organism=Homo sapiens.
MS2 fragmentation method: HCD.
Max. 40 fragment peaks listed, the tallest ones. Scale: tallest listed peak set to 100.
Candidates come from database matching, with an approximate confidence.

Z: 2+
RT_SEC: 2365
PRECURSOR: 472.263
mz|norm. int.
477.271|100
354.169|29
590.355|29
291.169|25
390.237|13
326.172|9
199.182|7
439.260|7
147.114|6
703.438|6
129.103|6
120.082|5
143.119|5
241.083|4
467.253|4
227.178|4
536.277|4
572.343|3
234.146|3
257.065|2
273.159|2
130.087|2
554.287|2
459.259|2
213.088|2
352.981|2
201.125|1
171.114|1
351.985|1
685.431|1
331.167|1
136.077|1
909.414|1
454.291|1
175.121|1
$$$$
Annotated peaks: y(1) at 147.11, y(2) at 234.15, y(3) at 291.17, y(4) at 390.24, y(5) at 477.27, y(6) at 590.36, y(7) at 703.44, b(2) at 241.08, b(3) at 354.17, b(4) at 467.25, b(5) at 554.29, y(1)-H2O at 129.10, y(1)-NH3 at 130.09, y(3)-H2O at 273.16, y(5)-H2O at 459.26, y(6)-H2O at 572.34, y(7)-H2O at 685.43, b(5)-H2O at 536.28, a(2) at 213.09, a(3) at 326.17, a(4) at 439.26, internal-LL-CO at 199.18, internal-LS at 201.13, internal-LL at 227.18
Candidate: (-17.03)-QELLSVGSK
Match confidence: very strong
Mods: cyclisation to pyroglutamate on the N-terminus; Formula: C41H70N10O15; Theoretical neutral mass: 942.5022 Da; Share of listed intensity explained: 93%; Cleavages seen: 7 of 8; Protein match: F-box/WD repeat-containing protein 7 (FBXW7, Q969H0); Location: 3-11; Protein's organism: Homo sapiens